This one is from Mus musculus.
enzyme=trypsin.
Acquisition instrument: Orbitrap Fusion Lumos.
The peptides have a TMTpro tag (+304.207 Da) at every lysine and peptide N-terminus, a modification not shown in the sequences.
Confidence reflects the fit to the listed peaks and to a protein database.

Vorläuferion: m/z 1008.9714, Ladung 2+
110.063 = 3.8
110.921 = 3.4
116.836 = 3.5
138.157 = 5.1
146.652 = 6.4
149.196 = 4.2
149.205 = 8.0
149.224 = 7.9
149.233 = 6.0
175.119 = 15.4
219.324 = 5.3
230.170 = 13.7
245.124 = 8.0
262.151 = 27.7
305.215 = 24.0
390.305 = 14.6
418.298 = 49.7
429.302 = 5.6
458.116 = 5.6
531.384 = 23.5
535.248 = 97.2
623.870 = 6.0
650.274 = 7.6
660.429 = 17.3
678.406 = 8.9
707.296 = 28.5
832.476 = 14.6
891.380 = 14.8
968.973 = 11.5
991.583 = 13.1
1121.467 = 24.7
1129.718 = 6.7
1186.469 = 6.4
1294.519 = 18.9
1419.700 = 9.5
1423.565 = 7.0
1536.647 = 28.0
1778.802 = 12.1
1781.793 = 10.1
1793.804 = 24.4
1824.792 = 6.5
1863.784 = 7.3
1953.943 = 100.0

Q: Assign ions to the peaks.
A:
* 535.248 = y5
* 418.298 = b1
* 262.151 = y2
* 1121.467 = y11-CH4SO
* 305.215 = whole tag
* 531.384 = b2
* 660.429 = b3
* 175.119 = y1
* 891.380 = y9-CH4SO
* 390.305 = a1
* 832.476 = b5
* 245.124 = y2-NH3
* 650.274 = y6

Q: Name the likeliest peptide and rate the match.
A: {"LLEGDTEGTM[+15.9949]DGSESR": 0.99}